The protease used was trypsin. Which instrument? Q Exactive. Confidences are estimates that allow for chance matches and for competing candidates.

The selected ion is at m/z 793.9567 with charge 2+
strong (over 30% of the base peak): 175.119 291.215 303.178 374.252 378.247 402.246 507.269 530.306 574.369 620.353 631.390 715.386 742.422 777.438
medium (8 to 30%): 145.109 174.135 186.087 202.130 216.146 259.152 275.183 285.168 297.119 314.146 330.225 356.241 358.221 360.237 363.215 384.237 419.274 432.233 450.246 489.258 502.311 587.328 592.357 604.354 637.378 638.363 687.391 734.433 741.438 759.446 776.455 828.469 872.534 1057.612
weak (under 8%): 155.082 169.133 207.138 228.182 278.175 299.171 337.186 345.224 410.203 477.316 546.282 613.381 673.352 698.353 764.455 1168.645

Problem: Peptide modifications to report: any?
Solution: Yes, list an iTRAQ 4-plex tag on the N-terminus and an iTRAQ 4-plex tag on K13.

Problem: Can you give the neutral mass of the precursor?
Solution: 1585.899 Da, which is the difference m/z − 1.00728 multiplied by 2.

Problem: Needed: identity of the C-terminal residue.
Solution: Lysine, i.e. K.

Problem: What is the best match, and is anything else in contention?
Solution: [iTRAQ4plex]-GTVQGQLQGPVSK[iTRAQ4plex]
Est. probability: 0.99
Could also be: n/a

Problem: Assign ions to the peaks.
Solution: {"tag ion": 145.109, "internal GP": 155.082, "a1": 174.135, "internal QG": 186.087, "b1": 202.130, "a2": 275.183, "b2-H2O": 285.168, "y1": 291.215, "internal GQL": 299.171, "b2": 303.178, "internal QGQ": 314.146, "y2-H2O": 360.237, "a3": 374.252, "y2": 378.247, "b3-H2O": 384.237, "b3": 402.246, "y3": 477.316, "a4": 502.311, "b4": 530.306, "y4": 574.369, "b5": 587.328, "y5-H2O": 613.381, "y5": 631.390, "a6": 687.391, "b6-NH3": 698.353, "b6": 715.386, "y6-H2O": 741.438, "y6-NH3": 742.422, "y6": 759.446, "b7": 828.469, "y7": 872.534, "y9": 1057.612, "y10-NH3": 1168.645}